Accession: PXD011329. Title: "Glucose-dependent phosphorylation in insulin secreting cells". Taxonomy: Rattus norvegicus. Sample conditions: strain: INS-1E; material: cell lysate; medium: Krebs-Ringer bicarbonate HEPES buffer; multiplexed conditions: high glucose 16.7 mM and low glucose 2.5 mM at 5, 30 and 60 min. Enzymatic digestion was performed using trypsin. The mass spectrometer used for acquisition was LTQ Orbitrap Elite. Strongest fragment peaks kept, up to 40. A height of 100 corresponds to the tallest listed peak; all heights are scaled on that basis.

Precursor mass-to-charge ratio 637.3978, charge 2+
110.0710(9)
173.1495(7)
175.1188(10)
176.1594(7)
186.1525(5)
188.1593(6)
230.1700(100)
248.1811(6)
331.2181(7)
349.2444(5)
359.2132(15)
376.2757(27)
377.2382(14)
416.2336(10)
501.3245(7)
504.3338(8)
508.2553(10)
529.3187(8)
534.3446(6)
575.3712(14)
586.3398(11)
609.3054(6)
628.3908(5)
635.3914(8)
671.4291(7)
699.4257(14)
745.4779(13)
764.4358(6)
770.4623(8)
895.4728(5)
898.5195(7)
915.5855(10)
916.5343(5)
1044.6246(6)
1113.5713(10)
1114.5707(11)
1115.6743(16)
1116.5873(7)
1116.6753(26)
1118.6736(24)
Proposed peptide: [+229.1629]-EGLGLAQK[+229.1629]
Estimated probability: 99%
Could also be: n/a
Mods: a TMT 6/10/11-plex tag on the N-terminus and a TMT 6/10/11-plex tag on K8
Precursor error: +0.2 ppm
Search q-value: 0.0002
Taxon: Rattus norvegicus
Stretches of unproven order: none
Ions assigned: 230.1700 = tag ion; 331.2181 = a1; 359.2132 = b1; 376.2757 = y1; 416.2336 = b2; 501.3245 = a3; 504.3338 = y2; 529.3187 = b3; 575.3712 = y3; 586.3398 = b4; 628.3908 = parent-H2O^2; 671.4291 = y4-NH3; 699.4257 = b5; 745.4779 = y5; 770.4623 = b6; 898.5195 = b7; 915.5855 = y7